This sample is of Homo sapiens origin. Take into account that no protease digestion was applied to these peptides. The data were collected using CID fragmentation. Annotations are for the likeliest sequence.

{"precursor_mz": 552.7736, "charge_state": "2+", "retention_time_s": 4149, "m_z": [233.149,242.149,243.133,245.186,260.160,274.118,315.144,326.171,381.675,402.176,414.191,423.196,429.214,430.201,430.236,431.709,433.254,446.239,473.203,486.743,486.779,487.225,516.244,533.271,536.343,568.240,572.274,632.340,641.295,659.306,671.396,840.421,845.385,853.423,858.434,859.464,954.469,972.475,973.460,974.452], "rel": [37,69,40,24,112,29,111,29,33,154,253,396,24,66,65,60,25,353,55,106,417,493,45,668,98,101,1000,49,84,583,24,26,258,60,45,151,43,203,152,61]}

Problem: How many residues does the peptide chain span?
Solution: Peptide length = 9 residues.

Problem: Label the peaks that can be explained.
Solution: 242.149 (y2-H2O), 243.133 (y2-NH3), 260.160 (y2), 274.118 (int(SW)), 315.144 (int(WQ)), 326.171 (int(PEV)), 402.176 (int(SWQ)), 429.214 (y3-NH3), 446.239 (y3), 473.203 (b4), 516.244 (y4-NH3), 533.271 (y4), 572.274 (b5), 632.340 (y5), 641.295 (b6-H2O), 659.306 (b6), 840.421 (y7-H2O), 845.385 (b7), 858.434 (y7)

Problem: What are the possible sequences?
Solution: {"VM[Oxidation]PEVSWQL": "99%"}

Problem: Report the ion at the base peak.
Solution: The signal at m/z 572.274 corresponds to b5, namely the first 5 residues (VMPEV), charge 1+.